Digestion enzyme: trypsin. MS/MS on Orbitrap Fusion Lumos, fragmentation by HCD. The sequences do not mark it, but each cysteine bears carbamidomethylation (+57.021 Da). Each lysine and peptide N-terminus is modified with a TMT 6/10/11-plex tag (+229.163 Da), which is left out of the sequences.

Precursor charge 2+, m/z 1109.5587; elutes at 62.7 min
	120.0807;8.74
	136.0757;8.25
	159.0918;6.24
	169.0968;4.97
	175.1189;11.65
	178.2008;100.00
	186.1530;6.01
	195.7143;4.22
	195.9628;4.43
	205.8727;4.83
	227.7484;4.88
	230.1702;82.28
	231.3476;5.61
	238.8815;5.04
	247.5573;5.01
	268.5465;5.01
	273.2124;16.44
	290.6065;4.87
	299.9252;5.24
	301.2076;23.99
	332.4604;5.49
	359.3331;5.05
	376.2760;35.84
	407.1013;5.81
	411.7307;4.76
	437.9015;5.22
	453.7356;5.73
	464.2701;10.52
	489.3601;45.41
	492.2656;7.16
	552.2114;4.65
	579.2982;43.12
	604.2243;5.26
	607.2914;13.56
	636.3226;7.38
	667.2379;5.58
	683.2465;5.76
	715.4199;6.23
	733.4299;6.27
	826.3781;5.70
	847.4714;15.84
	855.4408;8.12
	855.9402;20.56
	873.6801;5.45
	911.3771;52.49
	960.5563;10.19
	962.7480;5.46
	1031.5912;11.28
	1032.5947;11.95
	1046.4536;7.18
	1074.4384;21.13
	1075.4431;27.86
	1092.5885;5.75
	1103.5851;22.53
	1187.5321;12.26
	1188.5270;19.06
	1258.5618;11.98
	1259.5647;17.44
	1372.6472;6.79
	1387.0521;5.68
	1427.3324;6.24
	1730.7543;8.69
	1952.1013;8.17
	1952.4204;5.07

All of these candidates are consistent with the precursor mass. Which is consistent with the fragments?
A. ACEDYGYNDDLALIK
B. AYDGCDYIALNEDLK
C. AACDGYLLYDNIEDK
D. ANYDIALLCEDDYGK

Final answer: B, AYDGCDYIALNEDLK.

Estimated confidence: almost certain, 99%
Annotated peaks: 136.08 (Y immonium) | 230.17 (whole tag) | 273.21 (a(1)) | 301.21 (b(1)) | 376.28 (y(1)) | 464.27 (b(2)) | 489.36 (y(2)) | 552.21 (CDYI internal) | 579.30 (b(3)) | 636.32 (b(4)) | 715.42 (y(4)-H2O) | 733.43 (y(4)) | 847.47 (y(5)) | 911.38 (b(6)) | 960.56 (y(6)) | 1031.59 (y(7)) | 1032.59 (y(7) isotope) | 1074.44 (b(7)) | 1075.44 (b(7) isotope) | 1187.53 (b(8)) | 1258.56 (b(9)) | 1259.56 (b(9) isotope)